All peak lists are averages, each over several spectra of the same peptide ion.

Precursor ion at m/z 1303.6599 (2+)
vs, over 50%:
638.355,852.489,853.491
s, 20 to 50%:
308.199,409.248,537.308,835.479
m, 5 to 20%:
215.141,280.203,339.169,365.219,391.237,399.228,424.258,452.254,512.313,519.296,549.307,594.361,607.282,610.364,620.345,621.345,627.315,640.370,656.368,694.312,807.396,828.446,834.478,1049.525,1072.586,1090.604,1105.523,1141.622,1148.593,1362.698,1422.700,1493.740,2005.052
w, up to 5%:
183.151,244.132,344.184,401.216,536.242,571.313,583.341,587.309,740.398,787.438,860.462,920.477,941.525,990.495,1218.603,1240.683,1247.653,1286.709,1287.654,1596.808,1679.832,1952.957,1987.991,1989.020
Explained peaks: 536.242 [y4], 537.308 [b5-H2O], 607.282 [y5], 694.312 [y6], 807.396 [y7], 920.477 [y8], 1049.525 [y9], 1148.593 [y10], 1247.653 [y11], 1362.698 [y12], 1493.740 [y13], 1679.832 [y15], 1952.957 [y18]
Candidates:
- QIIEAVAAMSVMDVVELISAMEEK: probable, 90%
Mods: none; Monoisotopic mass: 2605.3053 Da; Explained intensity: 13%; Taxon: Escherichia coli; Stretches of unproven order: Q1-V6, A7-M9, S10-V11, M21-K24

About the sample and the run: The sample analysed here came from Escherichia coli. Which fragmentation method? HCD.